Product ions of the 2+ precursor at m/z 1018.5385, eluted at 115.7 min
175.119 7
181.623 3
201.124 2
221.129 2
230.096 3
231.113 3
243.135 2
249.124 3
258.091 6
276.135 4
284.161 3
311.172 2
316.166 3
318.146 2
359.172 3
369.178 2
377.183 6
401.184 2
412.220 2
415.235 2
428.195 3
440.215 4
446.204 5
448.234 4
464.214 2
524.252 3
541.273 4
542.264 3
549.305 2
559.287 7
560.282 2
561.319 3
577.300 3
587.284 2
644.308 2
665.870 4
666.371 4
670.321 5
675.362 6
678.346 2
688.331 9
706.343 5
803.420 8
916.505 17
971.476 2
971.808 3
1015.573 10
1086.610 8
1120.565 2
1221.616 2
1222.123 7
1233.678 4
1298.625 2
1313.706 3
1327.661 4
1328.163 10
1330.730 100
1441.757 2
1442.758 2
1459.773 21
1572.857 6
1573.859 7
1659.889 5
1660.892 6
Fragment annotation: 175.119 is y(1), 201.124 is internal SL, 221.129 is internal FT-CO, 231.113 is internal FT-H2O, 243.135 is internal LE, 249.124 is internal FT, 276.135 is b(3), 316.166 is internal PFA, 359.172 is b(4)-H2O, 377.183 is b(4), 415.235 is internal PFAV, 446.204 is b(5)-H2O, 448.234 is y(3), 464.214 is b(5), 549.305 is a(6), 559.287 is b(6)-H2O, 561.319 is y(4), 577.300 is b(6), 665.870 is y(11)++, 666.371 is y(11)++ iso1, 675.362 is y(5), 678.346 is a(7), 688.331 is b(7)-H2O, 706.343 is b(7), 803.420 is y(6), 916.505 is y(7), 1015.573 is y(8), 1086.610 is y(9), 1120.565 is b(11), 1233.678 is y(10), 1313.706 is y(11)-NH3, 1330.730 is y(11), 1441.757 is y(12)-H2O, 1442.758 is y(12)-NH3, 1459.773 is y(12), 1572.857 is y(13), 1573.859 is y(13) iso1, 1659.889 is y(14), 1660.892 is y(14) iso1
Candidate: GAFTSLEPFAVLQNLC(cam)IR, probability 99%
PTMs: carbamidomethylation on C16; Precursor mass error: +3.1 ppm; Explained intensity: 78%; Measured neutral mass: 2035.062 Da; Order not shown by the fragments: G1-F3, C16-I17

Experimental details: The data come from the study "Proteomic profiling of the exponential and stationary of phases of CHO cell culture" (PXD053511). Sample organism: Cricetulus griseus. Sample details: strain: CHO-K1GS (non-antibody producing); material: cell pellet; medium: CD FortiCHO with 4 mM L-glutamine; treatment: cycloheximide before harvest; dose: 100 µg/ml for 5 min; time: 96 h (exponential phase). The proteins underwent trypsin digestion. Instrument: Orbitrap Eclipse; fragmentation: HCD.